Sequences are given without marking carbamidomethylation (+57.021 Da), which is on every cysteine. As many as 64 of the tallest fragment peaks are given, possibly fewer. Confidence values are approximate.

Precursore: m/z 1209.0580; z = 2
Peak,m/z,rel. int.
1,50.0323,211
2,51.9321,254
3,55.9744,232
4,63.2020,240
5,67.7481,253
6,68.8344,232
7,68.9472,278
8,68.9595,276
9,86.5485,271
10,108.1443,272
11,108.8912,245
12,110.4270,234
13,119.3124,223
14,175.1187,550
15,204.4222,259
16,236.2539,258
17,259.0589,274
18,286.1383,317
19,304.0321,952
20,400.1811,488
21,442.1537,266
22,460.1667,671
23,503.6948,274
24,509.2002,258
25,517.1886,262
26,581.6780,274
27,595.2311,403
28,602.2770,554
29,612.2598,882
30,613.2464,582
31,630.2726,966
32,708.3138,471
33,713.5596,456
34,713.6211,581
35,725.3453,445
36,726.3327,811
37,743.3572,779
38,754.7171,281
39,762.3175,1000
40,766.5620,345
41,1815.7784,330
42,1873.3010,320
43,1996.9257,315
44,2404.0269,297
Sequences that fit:
- TENDGILPLGFTFSYPCSQDR (0.90)
Chemical formula: C106H157N27O36S | Error: +0.4 ppm | Share of listed intensity explained: 47% | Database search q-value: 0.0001 | Neutral mass: 2416.101 Da
Labelled peaks: [(175.1187, "y1"), (286.1383, "int DGI"), (400.1811, "int NDGI"), (442.1537, "b4-H2O"), (460.1667, "b4"), (517.1886, "b5"), (602.2770, "a6"), (612.2598, "b6-H2O"), (613.2464, "b6-NH3"), (630.2726, "b6"), (725.3453, "b7-H2O"), (726.3327, "b7-NH3"), (743.3572, "b7"), (762.3175, "y6")]

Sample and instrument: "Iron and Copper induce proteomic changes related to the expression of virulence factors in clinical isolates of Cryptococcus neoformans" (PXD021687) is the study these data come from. Sample organism: Cryptococcus neoformans VNI. Experimental condition: strain: clinical isolate 2807 (VNI); material: cytoplasmic protein extract of yeast cells; medium: minimal medium. Digestion protease: trypsin. The peptides were measured on Q Exactive HF.